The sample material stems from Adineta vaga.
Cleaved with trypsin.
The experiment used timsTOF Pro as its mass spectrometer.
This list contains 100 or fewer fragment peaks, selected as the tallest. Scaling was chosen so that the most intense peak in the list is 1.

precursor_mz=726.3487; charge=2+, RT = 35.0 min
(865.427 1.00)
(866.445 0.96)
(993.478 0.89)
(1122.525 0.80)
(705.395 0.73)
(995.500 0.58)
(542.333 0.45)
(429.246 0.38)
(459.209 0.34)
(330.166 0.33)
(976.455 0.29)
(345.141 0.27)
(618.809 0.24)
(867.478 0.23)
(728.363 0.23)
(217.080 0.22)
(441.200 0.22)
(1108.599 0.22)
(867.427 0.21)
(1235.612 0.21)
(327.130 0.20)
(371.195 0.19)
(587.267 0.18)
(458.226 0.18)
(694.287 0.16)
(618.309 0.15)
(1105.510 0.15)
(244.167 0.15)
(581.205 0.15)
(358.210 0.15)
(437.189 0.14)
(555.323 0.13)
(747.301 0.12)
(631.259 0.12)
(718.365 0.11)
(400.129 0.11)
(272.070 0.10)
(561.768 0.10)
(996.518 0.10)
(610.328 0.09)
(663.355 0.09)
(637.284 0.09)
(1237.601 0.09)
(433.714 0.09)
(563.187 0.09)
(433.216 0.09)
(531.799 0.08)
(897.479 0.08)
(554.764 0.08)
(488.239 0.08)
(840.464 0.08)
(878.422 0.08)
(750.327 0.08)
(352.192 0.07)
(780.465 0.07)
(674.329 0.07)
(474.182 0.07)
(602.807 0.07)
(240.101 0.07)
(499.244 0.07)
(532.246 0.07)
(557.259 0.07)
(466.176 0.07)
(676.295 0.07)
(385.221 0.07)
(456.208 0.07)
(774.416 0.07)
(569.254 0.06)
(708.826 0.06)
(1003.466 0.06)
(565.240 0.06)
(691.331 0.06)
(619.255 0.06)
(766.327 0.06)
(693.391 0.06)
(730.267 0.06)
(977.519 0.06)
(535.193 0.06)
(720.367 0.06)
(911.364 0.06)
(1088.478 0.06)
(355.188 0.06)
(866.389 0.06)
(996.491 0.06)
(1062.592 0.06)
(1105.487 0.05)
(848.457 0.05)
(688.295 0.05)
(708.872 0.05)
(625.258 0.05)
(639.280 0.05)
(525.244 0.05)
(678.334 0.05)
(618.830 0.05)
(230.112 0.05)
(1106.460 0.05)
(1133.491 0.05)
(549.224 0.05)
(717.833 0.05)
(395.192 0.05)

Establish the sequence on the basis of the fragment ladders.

Precursor at m/z 726.3487 and 2+, hence neutral mass 1450.683 Da.

y series | from C-terminus | start H2O + H+ (19.018):
y2 244.167: +225.149 = a gap that could be K + P
y3 358.210: +114.043 = N
y4 429.246: +71.036 = A
y5 542.333: +113.087 = L/I
y6 705.395: +163.062 = Y
y7 865.427: +160.032 = C(+57.02)
y8 993.478: +128.051 = Q
y9 1122.525: +129.047 = E
y10 1235.612: +113.087 = L/I
What remains between the final y ion and the whole peptide (MH+)? 216.08 = a gap that could be D + T, or E + S

Stepping through the b ions from the N-terminus, beginning from a proton (1.007):
b2 217.080: +216.073 = a gap that could be D + T, or E + S
b3 330.166: +113.086 = L/I
b4 459.209: +129.043 = E
b5 587.267: +128.058 = Q
b6 747.301: +160.034 = C(+57.02)

These steps get as far as [216.073 Da]LEQC[Carbamidomethyl]YLAN[225.149 Da], leaving the gaps open. I and L are not distinguished.

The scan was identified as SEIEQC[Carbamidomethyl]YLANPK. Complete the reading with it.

- SE: calculated 216.075, observed 216.073
- PK: calculated 225.148, observed 225.149
Whole peptide: calculated 1450.676 Da, measured 1450.683.

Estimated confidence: 0.99
Assigned peaks: 217.080 -> b(2) | 244.167 -> y(2) | 330.166 -> b(3) | 358.210 -> y(3) | 371.195 -> IEQ internal | 429.246 -> y(4) | 433.216 -> y(7)++ | 437.189 -> C[Carbamidomethyl]YL internal | 441.200 -> b(4)-H2O | 459.209 -> b(4) | 542.333 -> y(5) | 561.768 -> y(9)++ | 569.254 -> b(5)-H2O | 581.205 -> EQC[Carbamidomethyl]Y internal | 587.267 -> b(5) | 618.309 -> y(10)++ | 705.395 -> y(6) | 717.833 -> precursor-NH3++ | 730.267 -> b(6)-NH3 | 747.301 -> b(6) | 865.427 -> y(7) | 976.455 -> y(8)-NH3 | 993.478 -> y(8) | 1122.525 -> y(9) | 1235.612 -> y(10)